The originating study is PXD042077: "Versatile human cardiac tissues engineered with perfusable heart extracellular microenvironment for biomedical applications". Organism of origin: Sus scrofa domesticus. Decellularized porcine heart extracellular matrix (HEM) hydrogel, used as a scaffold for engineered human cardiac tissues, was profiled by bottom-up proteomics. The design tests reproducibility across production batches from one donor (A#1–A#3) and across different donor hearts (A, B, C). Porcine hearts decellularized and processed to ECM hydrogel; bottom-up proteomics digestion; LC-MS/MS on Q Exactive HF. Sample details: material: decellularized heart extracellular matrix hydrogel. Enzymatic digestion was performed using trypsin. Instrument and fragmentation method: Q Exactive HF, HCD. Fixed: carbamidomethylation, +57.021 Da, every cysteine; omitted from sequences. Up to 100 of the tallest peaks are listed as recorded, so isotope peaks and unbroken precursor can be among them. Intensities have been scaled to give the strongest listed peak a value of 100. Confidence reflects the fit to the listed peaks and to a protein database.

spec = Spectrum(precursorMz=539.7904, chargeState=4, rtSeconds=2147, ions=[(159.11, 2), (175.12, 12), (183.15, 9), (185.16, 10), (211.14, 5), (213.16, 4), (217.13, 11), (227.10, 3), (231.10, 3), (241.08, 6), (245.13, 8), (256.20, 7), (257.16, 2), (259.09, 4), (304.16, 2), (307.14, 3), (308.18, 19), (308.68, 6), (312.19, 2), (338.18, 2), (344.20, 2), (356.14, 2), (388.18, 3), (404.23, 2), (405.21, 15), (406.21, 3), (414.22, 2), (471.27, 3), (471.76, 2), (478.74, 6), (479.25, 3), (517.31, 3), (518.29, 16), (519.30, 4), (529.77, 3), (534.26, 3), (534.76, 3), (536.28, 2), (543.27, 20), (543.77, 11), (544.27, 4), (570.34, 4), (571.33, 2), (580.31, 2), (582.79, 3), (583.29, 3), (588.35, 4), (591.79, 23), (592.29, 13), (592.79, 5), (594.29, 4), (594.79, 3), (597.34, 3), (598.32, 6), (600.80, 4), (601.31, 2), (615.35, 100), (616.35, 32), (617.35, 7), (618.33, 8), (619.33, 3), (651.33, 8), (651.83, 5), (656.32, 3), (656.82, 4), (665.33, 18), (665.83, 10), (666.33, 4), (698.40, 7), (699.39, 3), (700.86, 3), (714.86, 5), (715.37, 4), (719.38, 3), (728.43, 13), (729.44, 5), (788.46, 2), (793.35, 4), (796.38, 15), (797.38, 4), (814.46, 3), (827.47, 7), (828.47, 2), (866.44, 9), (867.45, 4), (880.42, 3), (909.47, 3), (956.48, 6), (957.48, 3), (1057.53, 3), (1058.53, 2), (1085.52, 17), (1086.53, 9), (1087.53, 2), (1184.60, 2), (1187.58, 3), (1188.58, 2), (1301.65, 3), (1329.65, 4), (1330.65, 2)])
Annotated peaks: {"175.12": "y1 +R", "304.16": "y2 +E", "405.21": "y3 +T", "518.29": "y4 +L", "615.35": "y5 +P", "308.18": "y5 2+", "728.43": "y6 +L", "471.27": "b4", "570.34": "b5 +V", "698.40": "b6 +Q", "414.22": "b7 2+ +E", "956.48": "b8 +E", "478.74": "b8 2+", "1085.52": "b9 +E", "543.27": "b9 2+", "591.79": "b10 2+ +P", "1329.65": "b11 +F", "665.33": "b11 2+", "714.86": "b12 2+ +V", "618.33": "b16 3+", "388.18": "y3-NH3", "597.34": "y5-H2O", "598.32": "y5-NH3", "534.26": "b9-H2O 2+", "582.79": "b10-H2O 2+", "656.32": "b11-H2O 2+", "656.82": "b11-NH3 2+", "1057.53": "a9", "1301.65": "a11", "719.38": "prec 3+", "183.15": "int. LP-CO", "185.16": "int. VL-CO", "211.14": "int. LP", "213.16": "int. VL", "217.13": "int. PF-CO", "227.10": "int. EP", "231.10": "int. TE", "241.08": "int. EE-H2O", "245.13": "int. PF", "259.09": "int. EE", "312.19": "int. PLT", "344.20": "int. PFV", "308.68": "y5 2+ isotope", "406.21": "y3 isotope", "479.25": "b8 2+ isotope", "519.30": "y4 isotope", "534.76": "b9-H2O 2+ isotope", "543.77": "b9 2+ isotope", "544.27": "b9 2+ 2nd isotope", "583.29": "b10-H2O 2+ isotope", "592.29": "b10 2+ isotope", "592.79": "b10 2+ 2nd isotope", "616.35": "y5 isotope", "617.35": "y5 2nd isotope", "665.83": "b11 2+ isotope", "666.33": "b11 2+ 2nd isotope", "699.39": "b6 isotope", "729.44": "y6 isotope", "957.48": "b8 isotope", "1058.53": "a9 isotope", "1086.53": "b9 isotope", "1087.53": "b9 2nd isotope", "1330.65": "b11 isotope"}
Rank 1: RKGEVQEEEPFVLPLTER 0.99
Modified residues: none
Formula: C95H154N26O31
Calculated mass: 2155.1273 Da
Precursor mass error: +2.4 ppm
Explained intensity: 80%
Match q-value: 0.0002
Neutral mass: 2155.132 Da
Order not fixed by the main ion series: R1-E4
Likely interfering peptide: SVEDAQEASLALTQR/3 at m/z 539.94, with y3 404.23, y4 517.31, y5 588.35, y7 788.46